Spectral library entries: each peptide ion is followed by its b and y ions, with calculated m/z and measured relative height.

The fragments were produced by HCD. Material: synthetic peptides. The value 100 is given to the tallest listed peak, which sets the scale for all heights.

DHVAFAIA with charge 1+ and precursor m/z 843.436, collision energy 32
253.093 100 b2
352.162 89 b3
423.199 65 b4
570.267 39 b5
641.304 62 b6
754.388 12 b7

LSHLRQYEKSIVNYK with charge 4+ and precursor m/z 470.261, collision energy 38
147.113 100 y1
201.123 45 b2
304.187 2 b5^2
310.176 97 y2
338.182 26 b3
368.217 7 b6^2
385.880 1 b9^3
424.219 71 y3
449.748 4 b7^2
451.266 2 b4
490.774 2 y8^2
514.270 11 b8^2
523.287 74 y4
559.974 12 y13^3
572.306 3 y9^2
578.317 11 b9^2
588.985 11 y14^3
607.367 4 b5
621.833 18 b10^2
636.372 17 y5
714.386 3 y11^2
723.404 29 y6
735.426 5 b6
770.928 5 y12^2
851.499 6 y7
898.489 3 b7
980.541 3 y8
1027.532 11 b8

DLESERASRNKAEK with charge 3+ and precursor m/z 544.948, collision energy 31
147.113 39 y1
229.118 20 b2
276.155 5 y2
347.193 3 y3
358.161 3 b3
452.254 4 y8^2
530.305 13 y9^2
638.342 28 y11^2
643.826 10 b11^2
679.345 20 b12^2
702.863 63 y12^2
743.866 100 b13^2

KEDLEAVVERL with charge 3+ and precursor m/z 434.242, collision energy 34
132.102 11 y1
258.145 5 b2
258.661 6 y4^2
288.203 10 y2
308.195 2 y5^2
373.172 7 b3
417.246 40 y3
486.256 14 b4
516.314 100 y4
615.298 13 b5
615.382 18 y5
785.404 4 b7

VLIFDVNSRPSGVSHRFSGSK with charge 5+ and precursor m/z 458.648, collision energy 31
147.113 16 y1
213.160 49 b2
234.145 5 y2
291.166 2 y3
302.491 1 y8^3
326.244 8 b3
378.198 3 y4
409.717 5 y7^2
453.233 16 y8^2
467.916 2 y13^3
473.312 1 b4
496.927 18 y14^3
502.767 1 y9^2
525.267 5 y5
531.278 3 y10^2
534.941 64 y15^3
567.964 64 y16^3
574.794 3 y11^2
588.339 5 b5
606.306 100 y17^3
623.320 13 y12^2
655.329 78 y18^3
681.368 6 y6
693.024 2 y19^3
701.371 1 y13^2
744.887 8 y14^2
801.908 26 y15^2
818.427 5 y7
851.443 16 y16^2
905.459 6 y8
908.956 14 y17^2
982.490 2 y18^2
1061.549 1 y10
1245.633 1 y12

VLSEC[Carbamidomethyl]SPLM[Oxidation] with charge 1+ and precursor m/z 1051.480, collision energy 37
166.053 61 y1
213.160 19 b2
279.137 52 y2
300.192 11 b3
376.190 100 y3
429.234 3 b4
463.222 20 y4

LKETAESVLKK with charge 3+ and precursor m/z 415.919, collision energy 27
147.113 23 y1
194.650 2 y3^2
242.186 41 b2
244.184 8 y4^2
272.160 5 b5^2
275.208 24 y2
287.700 35 y5^2
336.682 12 b6^2
352.221 7 y6^2
371.229 7 b3
380.198 6 b7^2
387.740 8 y7^2
388.292 66 y3
438.263 20 y8^2
472.277 8 b4
487.360 29 y4
502.785 70 y9^2
543.314 24 b5
550.322 2 b10^2
566.832 100 y10^2
574.392 84 y5
672.356 14 b6
703.435 29 y6
759.388 17 b7
774.472 19 y7
858.457 10 b8
875.520 7 y8
971.541 2 b9
1004.562 5 y9

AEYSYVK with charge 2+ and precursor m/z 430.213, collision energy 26
147.113 11 y1
201.087 43 b2
246.181 15 y2
330.174 3 y5^2
409.245 10 y3
496.277 24 y4
659.340 100 y5
788.383 15 y6

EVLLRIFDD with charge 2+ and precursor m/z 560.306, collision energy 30
134.045 28 y1
229.118 36 b2
249.072 47 y2
396.140 11 y3
665.325 57 y5
778.409 61 y6
871.540 15 b7
891.493 100 y7
986.567 12 b8

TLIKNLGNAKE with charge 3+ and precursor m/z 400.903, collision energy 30
148.060 90 y1
215.139 63 b2
276.155 78 y2
347.193 58 y3
437.243 93 y8^2
461.235 30 y4
493.785 64 y9^2
518.257 68 y5
550.327 16 y10^2
570.361 19 b5
631.341 32 y6
745.384 100 y7
873.479 27 y8

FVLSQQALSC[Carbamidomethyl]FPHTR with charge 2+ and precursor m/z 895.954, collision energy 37
175.119 32 y1
247.144 96 b2
276.167 17 y2
360.228 16 b3
413.226 11 y3
447.260 4 b4
510.278 90 y4
657.347 31 y5
817.377 31 y6
904.409 100 y7
1017.493 75 y8
1088.531 90 y9
1216.589 56 y10
1344.648 23 y11
1431.680 45 y12
1544.764 24 y13

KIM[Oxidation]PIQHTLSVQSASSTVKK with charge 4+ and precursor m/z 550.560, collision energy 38
147.113 56 y1
159.113 12 y4^3
195.114 10 b3^2
238.166 2 y4^2
242.186 10 b2
275.208 71 y2
281.682 7 y5^2
325.198 10 y6^2
360.716 5 y7^2
374.276 24 y3
389.222 27 b3
404.232 5 y8^2
432.742 32 b7^2
475.324 20 y4
483.266 81 b8^2
517.796 12 y10^2
539.807 44 b9^2
561.312 10 y11^2
562.356 44 y5
583.324 100 b10^2
599.359 10 b5
632.858 22 b11^2
649.388 98 y6
696.887 12 b12^2
720.425 34 y7
727.417 22 b6
740.403 5 b13^2
807.457 54 y8
819.438 2 b15^2
864.476 7 b7
935.516 7 y9
1078.608 5 b9